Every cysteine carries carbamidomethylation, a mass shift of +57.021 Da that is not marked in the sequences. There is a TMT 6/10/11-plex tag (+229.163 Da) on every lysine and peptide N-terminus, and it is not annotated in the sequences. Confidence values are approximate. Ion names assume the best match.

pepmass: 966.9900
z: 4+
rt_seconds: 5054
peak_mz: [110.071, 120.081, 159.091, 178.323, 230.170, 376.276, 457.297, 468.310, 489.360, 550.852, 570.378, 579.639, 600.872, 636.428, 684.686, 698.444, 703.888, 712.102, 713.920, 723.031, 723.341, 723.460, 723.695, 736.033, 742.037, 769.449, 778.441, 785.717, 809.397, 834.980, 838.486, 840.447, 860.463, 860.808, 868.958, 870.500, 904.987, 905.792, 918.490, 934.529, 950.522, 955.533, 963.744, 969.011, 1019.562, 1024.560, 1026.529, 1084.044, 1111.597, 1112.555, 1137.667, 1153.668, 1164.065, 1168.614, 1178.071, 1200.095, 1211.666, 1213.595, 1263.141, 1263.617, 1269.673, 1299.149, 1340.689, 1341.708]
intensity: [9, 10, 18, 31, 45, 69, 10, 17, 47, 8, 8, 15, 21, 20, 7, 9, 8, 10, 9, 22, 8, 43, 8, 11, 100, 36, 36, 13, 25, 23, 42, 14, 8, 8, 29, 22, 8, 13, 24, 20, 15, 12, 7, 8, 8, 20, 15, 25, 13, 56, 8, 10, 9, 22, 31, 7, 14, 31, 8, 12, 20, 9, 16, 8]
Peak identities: 376.28 [y1]; 489.36 [y2]; 636.43 [y3]; 723.46 [y4]; 838.49 [y5]; 1024.56 [y6]; 1111.60 [y7]; 1168.61 [y8]; 1269.67 [y9]; 1340.69 [y10]; 457.30 [b3]; 570.38 [b4]; 698.44 [b6]; 950.52 [b8]; 703.89 [b12++]; 840.45 [b14++]; 868.96 [b15++]; 579.64 [b15+++]; 918.49 [b16++]; 969.01 [b17++]; 1026.53 [b18++]; 684.69 [b18+++]; 1084.04 [b19++]; 723.03 [b19+++]; 1112.56 [b20++]; 742.04 [b20+++]; 1178.07 [b21++]; 785.72 [b21+++]; 1213.60 [b22++]; 809.40 [b22+++]; 110.07 [immonium H]; 120.08 [immonium F]; 159.09 [immonium W]; 230.17 [tag ion]
Best hit: AGVLAGHDNRVSCLGVTDDGMAVATGSWDSFLK
Confidence: confident
Formula: C161[13C]8H268N44[15N]2O53S2
Matched intensity: 68%
Backbone bonds with an ion: 24 of 32
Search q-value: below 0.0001
Precursor neutral mass: 3863.931 Da
Residues whose order the peaks leave open: A1-V3, A5-G6, H7-D8, N9-S12, C13-L14

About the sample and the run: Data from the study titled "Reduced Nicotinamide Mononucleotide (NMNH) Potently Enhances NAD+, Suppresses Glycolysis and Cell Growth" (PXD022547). The sample analysed here came from Homo sapiens. Cleavage enzyme: trypsin. The peptide ions were fragmented by HCD; the mass spectrometer was Orbitrap Fusion Lumos.